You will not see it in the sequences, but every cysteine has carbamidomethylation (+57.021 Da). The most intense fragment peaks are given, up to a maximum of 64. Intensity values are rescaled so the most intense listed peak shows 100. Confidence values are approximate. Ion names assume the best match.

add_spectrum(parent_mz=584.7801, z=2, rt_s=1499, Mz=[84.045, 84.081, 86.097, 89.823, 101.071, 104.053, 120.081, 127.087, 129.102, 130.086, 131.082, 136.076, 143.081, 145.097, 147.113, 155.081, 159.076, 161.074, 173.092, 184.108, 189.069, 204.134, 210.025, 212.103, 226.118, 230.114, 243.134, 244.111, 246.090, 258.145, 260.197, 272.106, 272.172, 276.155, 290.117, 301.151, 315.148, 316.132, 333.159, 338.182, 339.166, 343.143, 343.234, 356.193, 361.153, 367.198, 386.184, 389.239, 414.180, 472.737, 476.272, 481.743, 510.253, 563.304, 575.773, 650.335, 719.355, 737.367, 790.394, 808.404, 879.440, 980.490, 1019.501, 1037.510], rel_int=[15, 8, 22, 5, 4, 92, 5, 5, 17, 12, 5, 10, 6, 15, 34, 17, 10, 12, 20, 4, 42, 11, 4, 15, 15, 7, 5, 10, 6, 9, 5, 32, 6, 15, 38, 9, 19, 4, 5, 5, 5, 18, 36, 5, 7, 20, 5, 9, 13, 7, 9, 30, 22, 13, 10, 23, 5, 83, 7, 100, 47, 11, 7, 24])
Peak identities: [(147.113, "y1"), (276.155, "y2"), (389.239, "y3"), (476.272, "y4"), (563.304, "y5"), (650.335, "y6"), (737.367, "y7"), (808.404, "y8"), (879.440, "y9"), (980.490, "y10"), (1037.510, "y11"), (189.069, "b2"), (290.117, "b3"), (361.153, "b4"), (129.102, "y1-H2O"), (130.086, "y1-NH3"), (258.145, "y2-H2O"), (719.355, "y7-H2O"), (790.394, "y8-H2O"), (481.743, "y10-H2O(2+)"), (1019.501, "y11-H2O"), (510.253, "y11-H2O(2+)"), (272.106, "b3-H2O"), (343.143, "b4-H2O"), (414.180, "b5-H2O"), (161.074, "a2"), (333.159, "a4"), (575.773, "precursor-H2O(2+)"), (131.082, "GT-CO internal"), (143.081, "AA internal"), (145.097, "TA-CO internal"), (155.081, "TA-H2O internal"), (159.076, "GT internal"), (173.092, "TA internal"), (212.103, "GTA-H2O internal"), (230.114, "GTA internal"), (243.134, "LE internal"), (301.151, "GTAA internal"), (84.045, "imm(E-H2O)"), (84.081, "imm(K-NH3)"), (86.097, "imm(L/I)"), (104.053, "imm(M)")]
Best hit: MGTAASSSSLEK
Conf.: firm, 99%
Other candidates: n/a
Chemical formula: C46H81N13O20S
Calculated monoisotopic mass: 1167.5442 Da
Matched intensity: 82%
Bonds covered: 11 of 11
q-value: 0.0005
Protein match: Beta-actin (PLOB_00043552, A0ABN8PJ18)
Stretches of unproven order: none

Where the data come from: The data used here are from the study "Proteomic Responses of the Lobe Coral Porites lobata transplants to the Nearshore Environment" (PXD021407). The specimen is from Porites lobata. Proteins were proteolysed with trypsin. Instrument: Q Exactive; fragmentation: HCD.